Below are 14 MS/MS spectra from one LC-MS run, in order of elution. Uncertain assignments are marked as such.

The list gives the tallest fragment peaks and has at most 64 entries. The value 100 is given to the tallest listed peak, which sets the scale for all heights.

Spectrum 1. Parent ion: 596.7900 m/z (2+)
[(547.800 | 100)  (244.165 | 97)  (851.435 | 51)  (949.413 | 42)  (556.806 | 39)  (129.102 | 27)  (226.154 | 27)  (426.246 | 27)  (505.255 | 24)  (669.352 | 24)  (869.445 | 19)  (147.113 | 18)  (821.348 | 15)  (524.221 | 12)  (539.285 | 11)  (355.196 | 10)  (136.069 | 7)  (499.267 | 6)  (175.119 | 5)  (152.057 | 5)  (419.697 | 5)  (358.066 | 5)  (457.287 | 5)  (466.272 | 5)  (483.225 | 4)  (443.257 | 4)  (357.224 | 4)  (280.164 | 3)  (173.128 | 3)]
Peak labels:
129.102 y1-H2O
147.113 y1
173.128 a2
226.154 y2-H2O
244.165 y2
355.196 y3-NH3
357.224 b3
426.246 b4-H3PO4
443.257 y4
524.221 b4
547.800 parent-H3PO4(2+)
669.352 y6
821.348 b7
851.435 b8-H3PO4
949.413 b8
Likeliest peptide: LSRS(+79.97)PEAQPK [0.95]

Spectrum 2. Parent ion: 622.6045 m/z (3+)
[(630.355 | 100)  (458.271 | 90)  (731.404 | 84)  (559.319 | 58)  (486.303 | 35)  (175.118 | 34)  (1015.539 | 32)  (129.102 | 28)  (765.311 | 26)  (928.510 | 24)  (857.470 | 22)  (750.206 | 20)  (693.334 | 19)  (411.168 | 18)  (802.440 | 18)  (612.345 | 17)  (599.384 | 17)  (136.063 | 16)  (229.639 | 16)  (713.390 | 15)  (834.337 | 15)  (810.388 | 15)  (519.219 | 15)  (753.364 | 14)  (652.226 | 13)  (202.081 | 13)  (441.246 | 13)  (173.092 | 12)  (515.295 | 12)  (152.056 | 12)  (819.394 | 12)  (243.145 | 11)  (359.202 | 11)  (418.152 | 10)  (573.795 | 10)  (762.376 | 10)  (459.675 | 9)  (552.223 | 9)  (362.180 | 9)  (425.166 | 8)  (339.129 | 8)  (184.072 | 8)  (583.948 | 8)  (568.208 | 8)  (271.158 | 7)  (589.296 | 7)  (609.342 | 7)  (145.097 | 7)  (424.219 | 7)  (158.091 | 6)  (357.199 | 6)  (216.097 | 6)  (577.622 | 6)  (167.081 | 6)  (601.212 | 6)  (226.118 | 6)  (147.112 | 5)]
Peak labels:
145.097 int AT-CO
158.091 y1-NH3
173.092 int AT
175.118 y1
184.072 int SN-H2O
202.081 int SN
216.097 b2
229.639 y4(2+)
271.158 y5-H2O(2+)
357.199 y7-H2O(2+)
441.246 y4-NH3
458.271 y4
519.219 b10-H3PO4(2+)
559.319 y5
568.208 b10(2+)
612.345 y6-H2O
630.355 y6
652.226 b6-H3PO4
713.390 y7-H2O
731.404 y7
750.206 b6
765.311 b7-H3PO4
802.440 y8
Likeliest peptide: SQS(+79.97)HDDLSNATATPSVR [0.85] or S(+79.97)QSHDDLSNATATPSVR [0.10]
The fragments leave the site open.

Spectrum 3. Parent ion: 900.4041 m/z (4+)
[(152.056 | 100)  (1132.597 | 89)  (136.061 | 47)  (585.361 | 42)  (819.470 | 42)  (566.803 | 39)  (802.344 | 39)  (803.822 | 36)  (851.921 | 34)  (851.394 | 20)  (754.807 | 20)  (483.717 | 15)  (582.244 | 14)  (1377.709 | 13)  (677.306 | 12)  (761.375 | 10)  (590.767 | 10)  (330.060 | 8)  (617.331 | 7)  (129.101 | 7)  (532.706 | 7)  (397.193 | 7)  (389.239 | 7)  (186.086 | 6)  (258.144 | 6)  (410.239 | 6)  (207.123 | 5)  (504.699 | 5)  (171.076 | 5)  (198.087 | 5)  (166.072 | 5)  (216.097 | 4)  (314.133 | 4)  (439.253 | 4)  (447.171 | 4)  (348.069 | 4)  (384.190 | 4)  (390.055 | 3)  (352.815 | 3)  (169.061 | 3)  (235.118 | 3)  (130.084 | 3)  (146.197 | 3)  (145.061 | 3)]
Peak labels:
129.101 y1-H2O
130.084 y1-NH3
145.061 int GS
186.086 int GQ
198.087 int QS-H2O
207.123 int PH-CO
216.097 int QS
235.118 int PH
258.144 y2-H2O
314.133 int PSE
389.239 y3
397.193 b4-H3PO4
410.239 y7(2+)
439.253 int PVLE
447.171 b8(2+)
483.717 b10-H3PO4(2+)
532.706 b10(2+)
566.803 y10(2+)
582.244 b11(2+)
585.361 y5
590.767 b12-H3PO4(2+)
617.331 y11(2+)
761.375 y15(2+)
803.822 b16(2+)
819.470 y7
851.921 y17-H2O(2+)
1132.597 y10
1377.709 y13
Likeliest peptide: NRGS(+79.97)GFGHNGVDGN(+0.98)GVGQSQAGSGSTPSEPHPVLEK [0.90]

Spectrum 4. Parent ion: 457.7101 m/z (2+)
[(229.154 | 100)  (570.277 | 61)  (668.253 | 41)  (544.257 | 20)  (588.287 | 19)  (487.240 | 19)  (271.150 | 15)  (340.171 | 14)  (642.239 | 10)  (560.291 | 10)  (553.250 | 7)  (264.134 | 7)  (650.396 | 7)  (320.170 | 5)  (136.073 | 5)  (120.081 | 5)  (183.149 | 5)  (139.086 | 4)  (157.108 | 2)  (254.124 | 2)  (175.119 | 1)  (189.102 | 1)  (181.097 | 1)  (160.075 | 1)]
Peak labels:
120.081 F immonium
229.154 y2
254.124 b2-NH3
271.150 b2
340.171 b3-H3PO4
487.240 b4-H3PO4
588.287 b5-H3PO4
668.253 b5-H2O
Likeliest peptide: RNS(+79.97)FTPL [0.99]

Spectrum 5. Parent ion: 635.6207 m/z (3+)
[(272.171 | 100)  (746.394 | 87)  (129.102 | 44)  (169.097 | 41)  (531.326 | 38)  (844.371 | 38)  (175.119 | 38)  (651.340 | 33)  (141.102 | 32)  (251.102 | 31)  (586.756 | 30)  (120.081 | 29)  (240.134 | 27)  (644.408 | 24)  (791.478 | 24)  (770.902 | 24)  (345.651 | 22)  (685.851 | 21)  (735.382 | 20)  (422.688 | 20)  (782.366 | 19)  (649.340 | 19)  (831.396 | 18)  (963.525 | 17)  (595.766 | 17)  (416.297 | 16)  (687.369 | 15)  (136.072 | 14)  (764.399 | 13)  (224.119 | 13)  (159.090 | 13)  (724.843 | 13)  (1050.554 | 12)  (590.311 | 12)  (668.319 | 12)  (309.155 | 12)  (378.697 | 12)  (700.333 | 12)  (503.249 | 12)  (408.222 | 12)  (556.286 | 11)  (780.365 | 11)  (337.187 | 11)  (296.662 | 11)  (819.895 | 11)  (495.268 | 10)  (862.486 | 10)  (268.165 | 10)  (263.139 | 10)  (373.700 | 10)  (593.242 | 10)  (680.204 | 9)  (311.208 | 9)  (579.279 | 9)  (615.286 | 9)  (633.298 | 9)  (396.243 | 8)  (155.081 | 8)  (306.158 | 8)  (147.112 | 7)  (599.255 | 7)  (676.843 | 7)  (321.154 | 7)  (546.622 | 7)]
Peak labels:
155.081 b2-H2O
175.119 y1
240.134 int AAP
296.662 y6-H3PO4(2+)
306.158 int APH
345.651 y6(2+)
373.700 y8-H3PO4(2+)
422.688 y8(2+)
495.268 y5-H3PO4
586.756 y11(2+)
593.242 y5
649.340 y7-H3PO4
746.394 y8-H3PO4
782.366 b17(2+)
844.371 y8
Likeliest peptide: TASPAPHAAPC(+57.02)PGPPPGS(+79.97)R [0.90]

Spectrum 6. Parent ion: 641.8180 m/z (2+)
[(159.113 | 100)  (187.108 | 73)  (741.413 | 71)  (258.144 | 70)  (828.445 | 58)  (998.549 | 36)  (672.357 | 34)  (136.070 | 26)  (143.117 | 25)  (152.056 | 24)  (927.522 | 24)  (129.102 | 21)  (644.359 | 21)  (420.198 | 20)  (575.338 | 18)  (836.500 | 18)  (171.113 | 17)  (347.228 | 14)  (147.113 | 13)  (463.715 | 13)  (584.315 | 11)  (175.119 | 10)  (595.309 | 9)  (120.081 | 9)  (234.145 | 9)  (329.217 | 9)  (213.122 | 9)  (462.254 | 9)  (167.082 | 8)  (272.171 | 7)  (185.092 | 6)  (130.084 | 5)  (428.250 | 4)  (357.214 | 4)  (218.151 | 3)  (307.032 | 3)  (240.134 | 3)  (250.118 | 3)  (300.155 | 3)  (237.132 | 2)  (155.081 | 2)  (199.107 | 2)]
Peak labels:
129.102 y1-H2O
130.084 y1-NH3
143.117 int VA-CO
147.113 y1
159.113 a2
167.082 int SP-H2O
171.113 int VA
185.092 int SP
187.108 b2
234.145 y2
240.134 b3-H2O
258.144 b3
329.217 y3-H2O
347.228 y3
357.214 b4
420.198 y7(2+)
462.254 y4
463.715 y8(2+)
575.338 y5
644.359 y6-H3PO4
741.413 y7-H3PO4
828.445 y8-H3PO4
927.522 y9-H3PO4
998.549 y10-H3PO4
Likeliest peptide: SVAVSPS(+79.97)LDLSK [0.98]

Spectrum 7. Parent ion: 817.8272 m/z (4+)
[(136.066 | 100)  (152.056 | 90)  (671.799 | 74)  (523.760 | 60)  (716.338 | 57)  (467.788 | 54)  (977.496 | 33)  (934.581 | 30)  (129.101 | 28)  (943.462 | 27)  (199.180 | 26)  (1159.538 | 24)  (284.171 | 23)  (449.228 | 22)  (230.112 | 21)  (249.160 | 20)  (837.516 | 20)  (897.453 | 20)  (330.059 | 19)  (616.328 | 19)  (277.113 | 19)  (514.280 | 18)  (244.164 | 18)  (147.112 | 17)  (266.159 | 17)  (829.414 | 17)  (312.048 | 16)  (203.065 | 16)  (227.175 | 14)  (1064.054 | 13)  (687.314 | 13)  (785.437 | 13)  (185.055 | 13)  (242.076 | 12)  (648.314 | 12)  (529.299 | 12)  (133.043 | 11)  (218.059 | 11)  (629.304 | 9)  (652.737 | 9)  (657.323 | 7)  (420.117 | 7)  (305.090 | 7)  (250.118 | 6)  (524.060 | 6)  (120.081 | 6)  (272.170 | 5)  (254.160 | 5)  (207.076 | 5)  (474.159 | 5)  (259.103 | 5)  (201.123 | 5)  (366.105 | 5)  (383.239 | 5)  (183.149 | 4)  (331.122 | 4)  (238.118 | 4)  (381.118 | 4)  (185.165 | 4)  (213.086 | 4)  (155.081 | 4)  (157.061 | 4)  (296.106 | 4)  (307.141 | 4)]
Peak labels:
129.101 y1-H2O
133.043 C(cam) immonium
147.112 y1
185.055 b2-H2O
203.065 b2
242.076 b3-H2O
259.103 int SGN
266.159 y2-H2O
284.171 y2
305.090 int SGC(+57.02)
331.122 int SEN
383.239 y3
420.117 b4
514.280 y4
629.304 y5
716.338 y6
829.414 y7
943.462 y8
1159.538 y10
Likeliest peptide: DSGC(+57.02)Y(+79.97)ISSGNSDN(+0.98)GKEDLESENLSDMVHK [0.70] or DSGC(+57.02)Y(+79.97)ISSGN(+0.98)SDNGKEDLESENLSDMVHK [0.15]

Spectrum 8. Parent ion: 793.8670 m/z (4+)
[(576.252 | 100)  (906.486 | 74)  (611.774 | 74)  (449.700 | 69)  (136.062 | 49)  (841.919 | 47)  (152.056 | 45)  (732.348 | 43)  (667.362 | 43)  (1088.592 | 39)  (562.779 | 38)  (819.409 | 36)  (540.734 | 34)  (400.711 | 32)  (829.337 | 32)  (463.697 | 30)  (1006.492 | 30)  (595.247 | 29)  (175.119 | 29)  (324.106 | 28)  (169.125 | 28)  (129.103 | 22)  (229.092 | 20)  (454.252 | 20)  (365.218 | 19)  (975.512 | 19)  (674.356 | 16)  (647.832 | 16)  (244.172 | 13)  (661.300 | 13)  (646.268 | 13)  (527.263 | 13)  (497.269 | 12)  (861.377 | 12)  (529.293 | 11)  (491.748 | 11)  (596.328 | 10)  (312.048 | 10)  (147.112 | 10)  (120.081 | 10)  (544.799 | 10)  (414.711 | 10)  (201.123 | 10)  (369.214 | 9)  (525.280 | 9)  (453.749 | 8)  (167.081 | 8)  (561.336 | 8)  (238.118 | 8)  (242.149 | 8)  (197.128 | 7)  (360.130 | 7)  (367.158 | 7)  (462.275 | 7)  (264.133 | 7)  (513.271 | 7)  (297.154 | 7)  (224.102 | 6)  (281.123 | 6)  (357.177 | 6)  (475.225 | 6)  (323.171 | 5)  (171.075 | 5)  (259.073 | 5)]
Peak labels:
175.119 y1
242.149 int LQ
297.154 int PGAA
323.171 int PPGA
324.106 b2
369.214 int PSAL
453.749 y10(2+)
454.252 y4
463.697 b10-H3PO4(2+)
497.269 int PSALQ
540.734 b12-H3PO4(2+)
544.799 y12-H3PO4(2+)
576.252 b13-H3PO4(2+)
596.328 y6
611.774 b14-H3PO4(2+)
646.268 b6
661.300 b15-H3PO4(2+)
667.362 y7
829.337 b9-H3PO4
841.919 y17(2+)
906.486 y10
975.512 y11-H3PO4
1088.592 y12-H3PO4
Likeliest peptide: RS(+79.97)PPGAGGS(+79.97)PPGAAVAPSALQLS(+79.97)PAAAAAAAHR [0.99]

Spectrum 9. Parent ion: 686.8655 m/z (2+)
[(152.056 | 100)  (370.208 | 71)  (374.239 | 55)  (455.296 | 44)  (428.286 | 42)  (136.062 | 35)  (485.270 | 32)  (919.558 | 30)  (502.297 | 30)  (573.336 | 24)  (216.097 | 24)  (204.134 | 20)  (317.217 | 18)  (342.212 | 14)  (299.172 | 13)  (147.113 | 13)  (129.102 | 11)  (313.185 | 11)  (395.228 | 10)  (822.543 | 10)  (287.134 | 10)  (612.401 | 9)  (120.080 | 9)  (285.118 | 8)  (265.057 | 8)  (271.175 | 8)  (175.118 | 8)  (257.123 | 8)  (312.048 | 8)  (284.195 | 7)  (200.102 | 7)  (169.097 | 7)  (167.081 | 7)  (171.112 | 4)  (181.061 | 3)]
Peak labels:
129.102 y1-H2O
147.113 y1
216.097 b2
287.134 b3
428.286 y4
612.401 y6
822.543 y8
Likeliest peptide: SQAPS(+79.97)PLAIPAIK [0.85]

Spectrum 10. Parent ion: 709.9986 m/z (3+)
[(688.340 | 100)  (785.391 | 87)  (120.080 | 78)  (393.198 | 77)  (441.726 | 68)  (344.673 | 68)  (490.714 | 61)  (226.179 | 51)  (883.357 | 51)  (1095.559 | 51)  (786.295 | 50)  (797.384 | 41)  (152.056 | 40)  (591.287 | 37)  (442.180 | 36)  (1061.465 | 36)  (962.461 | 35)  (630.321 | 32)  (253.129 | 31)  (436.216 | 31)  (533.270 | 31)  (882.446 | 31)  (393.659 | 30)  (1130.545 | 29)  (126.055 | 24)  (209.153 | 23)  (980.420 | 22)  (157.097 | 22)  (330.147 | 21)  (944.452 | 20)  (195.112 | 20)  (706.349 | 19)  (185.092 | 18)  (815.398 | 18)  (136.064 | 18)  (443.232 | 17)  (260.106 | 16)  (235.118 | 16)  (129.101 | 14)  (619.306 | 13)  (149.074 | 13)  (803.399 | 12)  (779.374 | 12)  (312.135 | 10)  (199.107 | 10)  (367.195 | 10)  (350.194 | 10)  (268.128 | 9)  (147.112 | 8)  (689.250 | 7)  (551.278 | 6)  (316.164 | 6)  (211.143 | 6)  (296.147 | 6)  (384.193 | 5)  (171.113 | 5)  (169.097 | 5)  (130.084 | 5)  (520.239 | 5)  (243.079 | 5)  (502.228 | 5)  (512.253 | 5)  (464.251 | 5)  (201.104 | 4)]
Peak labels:
120.080 F immonium
157.097 int SP-CO
171.113 int TP-CO
185.092 int SP
195.112 int PP
199.107 int TP
211.143 b2
235.118 y2-H2O
253.129 y2
296.147 y6-H3PO4(2+)
312.135 int PMT-H2O
330.147 int PMT
344.673 y7-H3PO4(2+)
367.195 int PPTA
393.198 y8-H3PO4(2+)
393.659 y7(2+)
441.726 y9-H3PO4(2+)
442.180 y8(2+)
443.232 b4
464.251 int PPPTA
490.714 y9(2+)
520.239 int PTSSF
591.287 y6-H3PO4
619.306 int PTSSFV
688.340 y7-H3PO4
785.391 y8-H3PO4
797.384 b8-H2O
815.398 b8
882.446 y9-H3PO4
883.357 y8
944.452 b9-H2O
962.461 b9
980.420 y9
1130.545 b11-H2O
Likeliest peptide: IPMTPTSSFVSPPPPTAS(+79.97)PH [0.85]

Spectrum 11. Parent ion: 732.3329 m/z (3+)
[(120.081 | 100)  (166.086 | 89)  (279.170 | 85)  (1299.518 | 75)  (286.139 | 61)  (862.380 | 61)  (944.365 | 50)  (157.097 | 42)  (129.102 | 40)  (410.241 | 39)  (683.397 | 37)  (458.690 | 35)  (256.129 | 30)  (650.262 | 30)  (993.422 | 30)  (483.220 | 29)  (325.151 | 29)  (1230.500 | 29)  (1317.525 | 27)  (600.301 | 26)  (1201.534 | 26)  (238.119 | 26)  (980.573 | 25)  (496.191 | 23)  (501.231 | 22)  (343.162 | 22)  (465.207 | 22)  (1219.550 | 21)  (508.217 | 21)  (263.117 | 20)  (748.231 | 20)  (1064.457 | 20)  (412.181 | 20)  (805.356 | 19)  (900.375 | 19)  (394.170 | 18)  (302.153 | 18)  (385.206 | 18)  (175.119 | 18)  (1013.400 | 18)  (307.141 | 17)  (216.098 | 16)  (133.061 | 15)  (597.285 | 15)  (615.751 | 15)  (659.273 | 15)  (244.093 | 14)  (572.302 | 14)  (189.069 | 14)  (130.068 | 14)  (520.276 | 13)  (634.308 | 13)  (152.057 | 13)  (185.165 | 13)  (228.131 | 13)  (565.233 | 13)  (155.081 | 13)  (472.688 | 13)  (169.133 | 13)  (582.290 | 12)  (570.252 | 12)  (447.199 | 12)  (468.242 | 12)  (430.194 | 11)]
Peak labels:
120.081 F immonium
166.086 y1
238.119 int ASP-H2O
256.129 int ASP
279.170 y2
343.162 int SPGT
430.194 int PGTSS
472.688 b9(2+)
496.191 b5-H3PO4
501.231 int PGTSSA
615.751 b12(2+)
659.273 b13(2+)
900.375 b19-H2O(2+)
944.365 b9
1013.400 b10-H2O
1219.550 b13-H3PO4
1230.500 b12
1299.518 b13-H2O
1317.525 b13
Likeliest peptide: SMAHS(+79.97)PGPVSQASPGTSSAVLF [0.75] or S(+79.97)MAHSPGPVSQASPGTSSAVLF [0.10]
The fragments leave the site open.

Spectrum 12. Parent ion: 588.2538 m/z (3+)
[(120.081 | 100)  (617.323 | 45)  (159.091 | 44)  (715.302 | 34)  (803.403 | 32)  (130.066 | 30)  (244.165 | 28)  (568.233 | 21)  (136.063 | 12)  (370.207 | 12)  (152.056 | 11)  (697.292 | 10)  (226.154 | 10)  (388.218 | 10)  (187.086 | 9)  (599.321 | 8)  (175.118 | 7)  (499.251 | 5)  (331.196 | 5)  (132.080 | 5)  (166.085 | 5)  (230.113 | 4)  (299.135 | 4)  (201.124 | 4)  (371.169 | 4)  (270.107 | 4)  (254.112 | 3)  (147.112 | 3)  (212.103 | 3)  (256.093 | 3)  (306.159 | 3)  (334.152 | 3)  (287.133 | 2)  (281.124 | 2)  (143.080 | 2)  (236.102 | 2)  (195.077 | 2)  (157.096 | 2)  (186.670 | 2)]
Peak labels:
120.081 F immonium
143.080 b2
147.112 y1
157.096 y3-H2O(2+)
159.091 W immonium
212.103 b3-H2O
226.154 y2-H2O
230.113 b3
244.165 y2
270.107 int PDG
287.133 int TQG
299.135 b4-H3PO4
306.159 int FW-CO
331.196 y3
334.152 int FW
370.207 y4-H2O
388.218 y4
499.251 y5-NH3
568.233 b7-H3PO4
617.323 y6
715.302 b8-H3PO4
803.403 y7
Likeliest peptide: AASS(+79.97)PDGFFWTQGSPK [0.90] or AAS(+79.97)SPDGFFWTQGSPK [0.05]
The fragments leave the site open.

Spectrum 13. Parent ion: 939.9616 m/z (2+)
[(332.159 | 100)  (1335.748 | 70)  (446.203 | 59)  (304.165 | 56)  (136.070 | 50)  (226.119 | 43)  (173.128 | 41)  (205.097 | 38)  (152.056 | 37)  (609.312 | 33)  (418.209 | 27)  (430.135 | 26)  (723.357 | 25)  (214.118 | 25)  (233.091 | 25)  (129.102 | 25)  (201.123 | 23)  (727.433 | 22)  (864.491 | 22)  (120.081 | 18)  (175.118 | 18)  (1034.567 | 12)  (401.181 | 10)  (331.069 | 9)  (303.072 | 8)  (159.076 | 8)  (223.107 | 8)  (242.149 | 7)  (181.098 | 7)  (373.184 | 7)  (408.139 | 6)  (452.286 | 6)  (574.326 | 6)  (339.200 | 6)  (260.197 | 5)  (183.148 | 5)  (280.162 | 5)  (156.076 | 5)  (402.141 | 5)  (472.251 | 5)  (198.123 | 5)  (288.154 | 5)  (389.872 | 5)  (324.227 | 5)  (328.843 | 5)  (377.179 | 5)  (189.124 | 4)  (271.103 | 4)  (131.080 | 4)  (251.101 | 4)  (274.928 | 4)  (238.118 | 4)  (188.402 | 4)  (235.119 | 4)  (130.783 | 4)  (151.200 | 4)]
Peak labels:
120.081 F immonium
189.124 y2
233.091 b2-H3PO4
303.072 a2
324.227 int PIL
331.069 b2
332.159 b3-H3PO4
373.184 int PQF
377.179 int YVN
402.141 a3
430.135 b3
446.203 b4-H3PO4
452.286 int PILQ
472.251 int PQFV
609.312 int PQFVH
727.433 y7
864.491 y8
1335.748 y12
Likeliest peptide: S(+79.97)YVNPQFVHPILQSAV [0.85]

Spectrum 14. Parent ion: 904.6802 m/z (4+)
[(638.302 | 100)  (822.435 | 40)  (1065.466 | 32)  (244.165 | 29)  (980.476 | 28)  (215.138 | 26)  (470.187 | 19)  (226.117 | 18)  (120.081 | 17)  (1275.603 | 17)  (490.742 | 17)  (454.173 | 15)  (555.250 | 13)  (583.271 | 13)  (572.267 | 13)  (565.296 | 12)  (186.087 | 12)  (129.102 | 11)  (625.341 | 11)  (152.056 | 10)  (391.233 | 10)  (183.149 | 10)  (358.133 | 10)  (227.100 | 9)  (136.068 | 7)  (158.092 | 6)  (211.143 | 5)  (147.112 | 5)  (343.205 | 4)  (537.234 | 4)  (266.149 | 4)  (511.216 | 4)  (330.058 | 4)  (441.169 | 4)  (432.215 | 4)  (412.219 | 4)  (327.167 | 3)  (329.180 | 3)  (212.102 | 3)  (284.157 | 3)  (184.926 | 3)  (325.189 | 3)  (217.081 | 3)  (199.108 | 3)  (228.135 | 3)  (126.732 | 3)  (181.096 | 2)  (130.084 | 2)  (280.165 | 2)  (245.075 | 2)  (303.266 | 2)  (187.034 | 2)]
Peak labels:
120.081 F immonium
129.102 y1-H2O
147.112 y1
158.092 a2
183.149 int LP-CO
186.087 b2
199.108 int PE-CO
211.143 int LP
212.102 int NP
215.138 int TL
217.081 int DT
226.117 int PQ
227.100 int PE
244.165 y2
245.075 int ED
358.133 b4
391.233 y3
441.169 b5-H2O
454.173 int PLY(+79.97)
470.187 int PQED
565.296 y5
572.267 b6
583.271 int PQEDL
638.302 y11(2+)
822.435 y8
1065.466 y9
1275.603 y11
Likeliest peptide: NAGDTLPQEDLPLTKPEMFENPLY(+79.97)GSLSSFPK [0.90]

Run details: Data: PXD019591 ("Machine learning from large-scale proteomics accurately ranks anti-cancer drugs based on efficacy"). This one is from Homo sapiens. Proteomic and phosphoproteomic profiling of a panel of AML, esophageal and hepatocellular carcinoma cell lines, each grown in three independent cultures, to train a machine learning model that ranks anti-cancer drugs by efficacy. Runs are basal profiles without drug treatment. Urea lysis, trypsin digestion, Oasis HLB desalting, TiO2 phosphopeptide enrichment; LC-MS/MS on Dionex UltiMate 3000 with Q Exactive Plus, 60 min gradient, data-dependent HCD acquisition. Conditions of this sample: material: cancer cell line. Digest: trypsin. Spectra from Q Exactive Plus.